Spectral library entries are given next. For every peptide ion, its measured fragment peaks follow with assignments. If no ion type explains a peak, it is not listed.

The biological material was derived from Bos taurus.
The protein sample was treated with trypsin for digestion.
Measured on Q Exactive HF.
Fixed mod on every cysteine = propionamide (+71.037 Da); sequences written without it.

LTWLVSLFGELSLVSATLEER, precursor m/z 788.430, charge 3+
173.090 ... 4 "int(AT)"
173.128 ... 8 "int(SL-CO)"
175.118 ... 18 "y1"
185.164 ... 9 "int(LV-CO)"
187.070 ... 8 "int(GE)"
187.143 ... 10 "a2"
197.127 ... 7 "b2-H2O"
201.123 ... 13 "int(SL)"
213.159 ... 5 "int(LV)"
215.137 ... 8 "b2"
272.172 ... 6 "int(WL-CO)"
288.133 ... 5 "int(TW)"
300.169 ... 6 "int(WL)"
304.160 ... 19 "y2"
334.139 ... 7 "int(FGE)"
383.205 ... 19 "b3-H2O"
401.217 ... 19 "b3"
433.202 ... 14 "y3"
447.221 ... 7 "int(LFGE)"
486.307 ... 7 "a4"
496.294 ... 6 "b4-H2O"
500.279 ... 8 "y9-H2O++"
514.298 ... 11 "b4"
546.286 ... 12 "y4"
595.356 ... 7 "b5-H2O"
600.336 ... 4 "y11-H2O++"
613.364 ... 11 "b5"
629.323 ... 12 "y5-H2O"
647.339 ... 33 "y5"
718.373 ... 35 "y6"
795.470 ... 8 "b7-H2O"
805.403 ... 100 "y7"
813.480 ... 4 "b7"
886.462 ... 10 "y8-H2O"
904.469 ... 73 "y8"
1017.562 ... 22 "b9"
1104.575 ... 24 "y10"
1146.619 ... 6 "b10"
1217.664 ... 6 "y11"
1403.724 ... 8 "y13"
Confidence: 99%

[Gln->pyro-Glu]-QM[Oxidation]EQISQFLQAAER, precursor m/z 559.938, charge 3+
120.081 ... 100 "imm. F"
173.129 ... 14 "int(IS-CO)"
175.120 ... 27 "y1"
195.077 ... 12 "b2-CH4SO"
198.089 ... 7 "int(SQ-H2O)"
201.123 ... 7 "int(IS)"
216.099 ... 23 "int(SQ)"
240.098 ... 12 "int(EQ-H2O)"
242.150 ... 13 "int(QI)"
258.109 ... 9 "int(EQ)"
259.075 ... 35 "b2"
278.646 ... 7 "y5-H2O++"
304.162 ... 7 "y2"
324.117 ... 6 "b3-CH4SO"
363.167 ... 10 "int(SQF)"
375.200 ... 23 "y3"
388.117 ... 16 "b3"
405.143 ... 20 "int(M[Oxidation]EQ)"
446.235 ... 61 "y4"
498.162 ... 9 "b4-H2O"
516.177 ... 48 "b4"
556.289 ... 7 "y5-H2O"
557.270 ... 20 "y5-NH3"
574.295 ... 87 "y5"
601.265 ... 9 "a5"
629.262 ... 36 "b5"
687.374 ... 36 "y6"
716.295 ... 6 "b6"
817.430 ... 6 "y7-NH3"
945.485 ... 7 "y8-NH3"
991.415 ... 11 "b8"
Confidence: 90%

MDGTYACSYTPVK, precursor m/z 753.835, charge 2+
104.053 ... 41 "imm. M"
129.103 ... 36 "y1-H2O"
136.076 ... 100 "imm. Y"
147.113 ... 58 "y1"
247.074 ... 38 "b2"
343.232 ... 69 "y3"
405.145 ... 34 "b4"
868.419 ... 54 "y7"
939.465 ... 57 "y8"
Confidence: 99%

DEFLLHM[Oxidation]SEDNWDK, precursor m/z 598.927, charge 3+
129.102 ... 66 "y1-H2O"
130.086 ... 14 "y1-NH3"
147.113 ... 20 "y1"
159.092 ... 13 "imm. W"
217.082 ... 100 "a2"
245.076 ... 72 "b2"
262.139 ... 18 "y2"
364.234 ... 11 "int(LLH)"
392.146 ... 10 "b3"
448.219 ... 5 "y3"
511.298 ... 5 "int(FLLH)"
557.232 ... 25 "y9-CH4SO++"
562.258 ... 15 "y4"
589.233 ... 38 "y9++"
613.774 ... 12 "y10-CH4SO++"
637.261 ... 5 "y10-NH3++"
645.773 ... 35 "y10++"
670.321 ... 11 "y11-CH4SO++"
677.289 ... 6 "y5"
702.317 ... 19 "y11++"
743.849 ... 21 "y12-CH4SO++"
775.852 ... 34 "y12++"
893.363 ... 23 "y7"
976.403 ... 13 "y8-CH4SO"
1040.398 ... 17 "y8"
1177.451 ... 5 "y9"
Confidence: 99%

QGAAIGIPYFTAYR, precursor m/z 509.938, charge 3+
120.081 ... 31 "imm. F"
129.066 ... 3 "int(GA)"
136.076 ... 16 "imm. Y"
143.118 ... 4 "int(IG-CO)"
157.133 ... 2 "int(AI-CO)"
158.092 ... 3 "a2"
171.113 ... 4 "int(IG)"
173.093 ... 2 "int(TA)"
175.120 ... 16 "y1"
185.129 ... 2 "int(AI)"
186.088 ... 6 "b2"
200.103 ... 8 "int(GAA)"
233.129 ... 71 "int(PY-CO)"
235.108 ... 2 "int(AY)"
242.150 ... 4 "int(AIG)"
249.124 ... 2 "int(FT)"
257.125 ... 11 "b3"
261.124 ... 35 "int(PY)"
268.167 ... 3 "int(GIP)"
310.152 ... 5 "b4-H2O"
311.135 ... 16 "b4-NH3"
313.189 ... 9 "int(GAAI)"
321.156 ... 7 "y2-NH3"
338.182 ... 5 "y2"
392.194 ... 2 "y3-NH3"
408.193 ... 4 "int(PYF)"
409.220 ... 12 "y3"
423.234 ... 3 "b5-H2O"
424.220 ... 7 "b5-NH3"
441.251 ... 2 "b5"
450.225 ... 4 "y7-H2O++"
459.229 ... 27 "y7++"
470.271 ... 10 "a6"
480.258 ... 21 "b6-H2O"
481.242 ... 20 "b6-NH3"
492.257 ... 3 "y4-H2O"
493.242 ... 3 "y4-NH3"
498.266 ... 24 "b6"
583.360 ... 4 "a7"
593.343 ... 8 "b7-H2O"
611.348 ... 11 "b7"
639.327 ... 5 "y5-H2O"
657.336 ... 100 "y5"
802.393 ... 2 "y6-H2O"
820.398 ... 57 "y6"
917.450 ... 55 "y7"
Confidence: 99%

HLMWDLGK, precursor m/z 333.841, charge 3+
84.081 ... 47 "imm. K-NH3"
86.097 ... 100 "imm. L/I"
88.040 ... 17 "imm. D"
110.071 ... 51 "imm. H"
129.102 ... 53 "y1-H2O"
130.086 ... 15 "y1-NH3"
147.113 ... 33 "y1"
159.092 ... 90 "imm. W"
159.112 ... 6 "y3++"
186.123 ... 16 "y2-H2O"
187.106 ... 7 "y2-NH3"
204.134 ... 91 "y2"
223.155 ... 44 "a2"
251.150 ... 91 "b2"
317.217 ... 31 "y3"
364.180 ... 79 "b3-H2O"
382.194 ... 29 "b3"
414.231 ... 7 "y4-H2O"
432.246 ... 30 "y4"
683.293 ... 9 "b5"
Confidence: 99%